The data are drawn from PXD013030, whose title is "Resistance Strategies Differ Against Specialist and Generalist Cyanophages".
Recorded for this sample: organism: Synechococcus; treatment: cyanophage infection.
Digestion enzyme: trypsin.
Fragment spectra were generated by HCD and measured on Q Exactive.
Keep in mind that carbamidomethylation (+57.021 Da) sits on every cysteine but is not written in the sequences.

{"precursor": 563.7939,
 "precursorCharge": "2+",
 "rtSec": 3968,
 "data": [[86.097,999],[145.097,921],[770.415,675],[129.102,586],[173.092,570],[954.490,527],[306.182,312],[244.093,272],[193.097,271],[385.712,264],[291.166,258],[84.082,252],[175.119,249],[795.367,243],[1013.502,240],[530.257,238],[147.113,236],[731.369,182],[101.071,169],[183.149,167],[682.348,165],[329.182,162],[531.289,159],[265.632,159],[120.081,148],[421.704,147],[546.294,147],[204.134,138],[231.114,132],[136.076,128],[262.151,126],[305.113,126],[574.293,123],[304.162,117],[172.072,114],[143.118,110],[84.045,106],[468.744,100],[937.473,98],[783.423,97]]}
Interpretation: IN[Deamidated]GAPVAEAQR (confidence 0.45) / none of these (confidence 0.55)
Measured neutral mass: 1125.573 Da
Marked peaks: 175.119 -> y1; 574.293 -> y5; 770.415 -> y7; 385.712 -> y7^2+; 1013.502 -> y10; 244.093 -> int(N[Deamidated]GA); 84.045 -> imm(E-18); 86.097 -> imm(L/I); 101.071 -> imm(Q)